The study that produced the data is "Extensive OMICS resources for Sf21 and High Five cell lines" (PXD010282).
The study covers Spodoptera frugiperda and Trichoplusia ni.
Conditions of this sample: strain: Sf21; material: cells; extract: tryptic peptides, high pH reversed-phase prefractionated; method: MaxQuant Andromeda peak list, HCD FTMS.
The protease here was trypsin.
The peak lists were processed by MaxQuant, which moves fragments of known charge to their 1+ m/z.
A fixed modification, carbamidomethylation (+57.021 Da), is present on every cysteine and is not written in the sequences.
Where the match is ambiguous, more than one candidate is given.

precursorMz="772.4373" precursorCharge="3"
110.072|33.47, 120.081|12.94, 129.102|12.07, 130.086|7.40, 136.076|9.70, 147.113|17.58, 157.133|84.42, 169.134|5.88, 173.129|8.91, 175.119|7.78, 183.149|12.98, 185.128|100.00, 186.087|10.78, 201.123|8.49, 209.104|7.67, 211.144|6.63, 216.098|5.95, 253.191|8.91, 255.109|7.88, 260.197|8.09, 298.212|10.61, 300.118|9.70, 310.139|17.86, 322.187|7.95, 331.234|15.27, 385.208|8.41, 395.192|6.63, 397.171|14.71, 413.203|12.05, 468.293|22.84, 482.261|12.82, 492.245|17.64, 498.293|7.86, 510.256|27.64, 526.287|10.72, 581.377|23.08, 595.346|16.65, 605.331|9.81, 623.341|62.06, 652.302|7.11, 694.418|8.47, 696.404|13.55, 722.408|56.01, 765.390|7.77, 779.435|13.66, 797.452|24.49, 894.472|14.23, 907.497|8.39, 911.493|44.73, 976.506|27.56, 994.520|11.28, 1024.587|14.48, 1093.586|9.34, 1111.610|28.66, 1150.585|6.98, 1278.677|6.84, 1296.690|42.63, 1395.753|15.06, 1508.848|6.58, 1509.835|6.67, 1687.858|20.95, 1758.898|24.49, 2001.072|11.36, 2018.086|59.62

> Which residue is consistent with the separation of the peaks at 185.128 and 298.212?
The gap comes to 113.084. The residue that fits is leucine or isoleucine (L/I), residue mass 113.084.

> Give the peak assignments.
147.113 -> y1 +K; 260.197 -> y2 +L; 331.234 -> y3 +A; 468.293 -> y4 +H; 581.377 -> y5 +L; 696.404 -> y6 +D; 797.452 -> y7 +T; 911.493 -> y8 +N; 1024.587 -> y9 +L; 1111.610 -> y10 +S; 1296.690 -> y12 +GQ; 1395.753 -> y13 +V; 1508.848 -> y14 +L; 2018.086 -> y19; 185.128 -> b2 +AL; 298.212 -> b3 +L; 129.102 -> y1-H2O; 130.086 -> y1-NH3; 779.435 -> y7-H2O; 894.472 -> y8-NH3; 1278.677 -> y12-H2O; 2001.072 -> y19-NH3; 157.133 -> a2; 173.129 -> int(SI-CO); 183.149 -> int(LP-CO); 186.087 -> int(GQ); 201.123 -> int(SI); 209.104 -> int(HA); 211.144 -> int(LP); 216.098 -> int(QS); 300.118 -> int(PDS); 310.139 -> int(PPD); 322.187 -> int(LHA); 397.171 -> int(PPDS); 413.203 -> int(PDSI); 510.256 -> int(PPDSI); 526.287 -> int(PDSIL); 623.341 -> int(PPDSIL); 110.072 -> Imm-H

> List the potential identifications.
{"ALLPPDSILVGQSLNTDLHALK": "99%"}